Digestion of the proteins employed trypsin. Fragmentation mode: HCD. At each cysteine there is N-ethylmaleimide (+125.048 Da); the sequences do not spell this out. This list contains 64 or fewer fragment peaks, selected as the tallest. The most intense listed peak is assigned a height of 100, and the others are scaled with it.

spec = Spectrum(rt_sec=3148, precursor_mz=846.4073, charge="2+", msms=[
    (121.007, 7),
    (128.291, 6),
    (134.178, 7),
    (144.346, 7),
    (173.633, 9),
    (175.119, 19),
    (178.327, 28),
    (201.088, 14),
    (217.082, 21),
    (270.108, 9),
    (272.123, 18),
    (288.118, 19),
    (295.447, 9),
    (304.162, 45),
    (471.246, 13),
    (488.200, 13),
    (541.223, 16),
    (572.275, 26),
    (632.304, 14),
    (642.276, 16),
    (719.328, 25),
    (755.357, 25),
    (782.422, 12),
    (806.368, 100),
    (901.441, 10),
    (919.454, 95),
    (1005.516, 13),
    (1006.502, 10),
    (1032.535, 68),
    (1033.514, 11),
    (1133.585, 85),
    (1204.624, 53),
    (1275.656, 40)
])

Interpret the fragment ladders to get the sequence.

The precursor appears at m/z 846.4073 with charge 2+; its neutral mass is 1690.800 Da.

Stepping through the y ions from the C-terminus, beginning from water plus a proton (19.018):
y1 175.119: +156.101 = R
y2 304.162: +129.043 = E
y 632.304: +328.142 = a gap of unknown composition
y 719.328: +87.024 = S
y 806.368: +87.040 = S
y 919.454: +113.086 = L/I
y 1032.535: +113.081 = L/I
y 1133.585: +101.050 = T
y 1204.624: +71.039 = A
y 1275.656: +71.032 = A
MH+ - last y ion: 416.15 = a gap of unknown composition

Series: b; read from: N-terminus; start: a proton (1.007):
b2 217.082: +216.075 = a mass that would fit D + T, or E + S
b3 288.118: +71.036 = A
b5 488.200: +200.082 = a mass that would fit A + E

Given the precursor mass, the b ion at 288.118 and the y ion at 1275.656 break bonds that are 129.04 apart: E

Combined: <gap 216.075>AEAATLLSS<gap 328.142>ER. These steps give only the mass of each gap. Each L may be isoleucine.

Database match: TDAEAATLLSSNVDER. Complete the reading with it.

216.075 Da is TD, whose residues add up to 216.075.
328.142 Da is NVD, whose residues add up to 328.138.
Peptide mass: 1690.801 Da (calculated).

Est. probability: 99%
Peak identities: y1 175.119; int(AE) 201.088; b2 217.082; b3-H2O 270.108; int(AEA) 272.123; b3 288.118; y2 304.162; b5 488.200; b6-H2O 541.223; y5 632.304; b7-H2O 642.276; y6 719.328; b8-H2O 755.357; y7 806.368; y8-H2O 901.441; y8 919.454; y9 1032.535; y10 1133.585; y11 1204.624; y12 1275.656